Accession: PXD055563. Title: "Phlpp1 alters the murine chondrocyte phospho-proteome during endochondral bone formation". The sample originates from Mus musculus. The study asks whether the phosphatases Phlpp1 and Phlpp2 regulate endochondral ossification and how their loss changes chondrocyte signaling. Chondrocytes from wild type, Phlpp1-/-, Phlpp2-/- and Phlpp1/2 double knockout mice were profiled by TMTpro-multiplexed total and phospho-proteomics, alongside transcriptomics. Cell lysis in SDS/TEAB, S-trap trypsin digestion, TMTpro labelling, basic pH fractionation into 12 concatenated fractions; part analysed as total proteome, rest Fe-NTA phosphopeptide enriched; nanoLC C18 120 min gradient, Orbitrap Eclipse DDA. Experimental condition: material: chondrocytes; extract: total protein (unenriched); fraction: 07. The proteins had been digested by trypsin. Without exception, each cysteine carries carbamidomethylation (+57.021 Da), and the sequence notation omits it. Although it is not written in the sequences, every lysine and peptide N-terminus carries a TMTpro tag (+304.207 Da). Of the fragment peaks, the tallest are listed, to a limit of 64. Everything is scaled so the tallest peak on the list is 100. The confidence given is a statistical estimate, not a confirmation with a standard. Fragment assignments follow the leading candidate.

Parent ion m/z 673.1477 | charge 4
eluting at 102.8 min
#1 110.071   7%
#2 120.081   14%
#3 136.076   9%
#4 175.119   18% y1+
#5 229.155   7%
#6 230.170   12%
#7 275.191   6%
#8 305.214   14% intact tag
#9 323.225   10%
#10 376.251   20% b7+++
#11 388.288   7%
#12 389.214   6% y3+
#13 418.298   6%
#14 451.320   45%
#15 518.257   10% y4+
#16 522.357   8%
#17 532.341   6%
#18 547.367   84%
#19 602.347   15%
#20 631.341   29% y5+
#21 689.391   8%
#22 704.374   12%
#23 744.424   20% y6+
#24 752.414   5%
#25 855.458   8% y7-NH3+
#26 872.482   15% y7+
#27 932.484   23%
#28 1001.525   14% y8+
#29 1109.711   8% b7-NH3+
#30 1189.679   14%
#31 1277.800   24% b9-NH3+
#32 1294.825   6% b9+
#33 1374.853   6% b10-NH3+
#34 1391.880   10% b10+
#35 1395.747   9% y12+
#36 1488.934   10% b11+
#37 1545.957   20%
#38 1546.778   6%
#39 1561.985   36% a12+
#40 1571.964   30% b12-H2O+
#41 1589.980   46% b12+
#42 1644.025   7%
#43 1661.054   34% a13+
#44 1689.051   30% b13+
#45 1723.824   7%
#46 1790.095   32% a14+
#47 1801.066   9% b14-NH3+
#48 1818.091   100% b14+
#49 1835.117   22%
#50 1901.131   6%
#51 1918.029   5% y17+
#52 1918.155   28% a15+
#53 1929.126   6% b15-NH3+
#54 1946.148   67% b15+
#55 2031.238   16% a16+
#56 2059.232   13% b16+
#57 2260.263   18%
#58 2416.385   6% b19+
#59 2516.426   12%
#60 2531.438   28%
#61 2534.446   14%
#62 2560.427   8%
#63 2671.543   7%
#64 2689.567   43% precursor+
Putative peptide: RVVLPTRPAPPTVEQILEDVR
Assignment confidence: 99%
Modified residues: only the fixed ones
Formula: C114[13C]7H206N32[15N]2O34
Calculated monoisotopic mass: 2688.5611 Da
Precursor mass error: +0.2 ppm
Intensity explained: 62%
Bond coverage: 14 of 20
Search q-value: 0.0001
Source protein: UPF0449 protein C19orf25 homolog (Q9D7E4)
Taxon: Mus musculus
Observed mass: 2688.562 Da
Order not shown by the fragments: R1-L4, P5-R7, P8-A9